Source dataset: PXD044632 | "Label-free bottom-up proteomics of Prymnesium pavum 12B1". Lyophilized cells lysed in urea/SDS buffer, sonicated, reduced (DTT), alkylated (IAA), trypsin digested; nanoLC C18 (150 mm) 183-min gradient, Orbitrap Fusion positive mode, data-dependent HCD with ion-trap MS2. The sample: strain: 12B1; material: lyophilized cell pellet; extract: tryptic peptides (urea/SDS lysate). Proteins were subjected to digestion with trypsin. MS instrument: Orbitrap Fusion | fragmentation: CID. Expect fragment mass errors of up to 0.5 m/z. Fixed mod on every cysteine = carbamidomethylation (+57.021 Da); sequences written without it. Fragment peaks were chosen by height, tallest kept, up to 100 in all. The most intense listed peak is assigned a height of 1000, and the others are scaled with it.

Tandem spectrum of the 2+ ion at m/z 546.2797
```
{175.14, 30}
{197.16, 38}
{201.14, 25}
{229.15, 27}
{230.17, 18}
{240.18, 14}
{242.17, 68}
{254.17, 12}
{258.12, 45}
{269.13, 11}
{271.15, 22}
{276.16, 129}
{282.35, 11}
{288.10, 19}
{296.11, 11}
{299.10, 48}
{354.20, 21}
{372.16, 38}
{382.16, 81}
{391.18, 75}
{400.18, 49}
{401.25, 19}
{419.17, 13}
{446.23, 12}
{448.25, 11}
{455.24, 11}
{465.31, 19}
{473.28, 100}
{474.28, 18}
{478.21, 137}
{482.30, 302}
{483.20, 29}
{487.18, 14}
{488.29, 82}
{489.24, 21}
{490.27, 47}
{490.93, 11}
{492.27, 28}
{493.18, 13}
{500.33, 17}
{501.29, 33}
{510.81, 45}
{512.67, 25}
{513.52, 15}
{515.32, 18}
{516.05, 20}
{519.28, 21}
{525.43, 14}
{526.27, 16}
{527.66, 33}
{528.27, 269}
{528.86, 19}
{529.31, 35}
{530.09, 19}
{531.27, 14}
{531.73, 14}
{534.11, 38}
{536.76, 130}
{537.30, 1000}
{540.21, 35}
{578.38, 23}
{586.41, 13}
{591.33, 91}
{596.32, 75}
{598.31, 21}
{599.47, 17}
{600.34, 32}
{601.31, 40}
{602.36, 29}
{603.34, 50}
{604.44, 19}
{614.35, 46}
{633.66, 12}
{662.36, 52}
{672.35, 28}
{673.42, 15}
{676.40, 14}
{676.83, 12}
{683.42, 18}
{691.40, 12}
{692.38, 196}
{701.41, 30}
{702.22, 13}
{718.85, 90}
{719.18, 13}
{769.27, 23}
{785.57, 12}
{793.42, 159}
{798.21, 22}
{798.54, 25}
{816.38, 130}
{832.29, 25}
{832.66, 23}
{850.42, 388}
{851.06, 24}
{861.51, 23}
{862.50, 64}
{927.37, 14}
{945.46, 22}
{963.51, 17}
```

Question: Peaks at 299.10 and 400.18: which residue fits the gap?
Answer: Delta = 101.08; match: threonine (T) (residue mass 101.05).

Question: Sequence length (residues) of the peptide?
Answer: Residue count: 11.

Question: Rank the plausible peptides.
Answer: AGLGTTLSDEK (prob. 99%)

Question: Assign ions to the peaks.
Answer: b3 at 242.17; y2-H2O at 258.12; a4 at 271.15; y2 at 276.16; b4 at 299.10; b5-H2O at 382.16; y3 at 391.18; b5 at 400.18; a6 or y9-H2O^2 at 473.28; y4 at 478.21; y9^2 at 482.30; b6 at 501.29; y10^2 at 510.81; precursor-H2O^2 at 537.30; y5 at 591.33; b7-H2O at 596.32; b7 at 614.35; y6 at 692.38; b8 at 701.41; b8 M+1 at 702.22; y7 at 793.42; b9 at 816.38; y8 at 850.42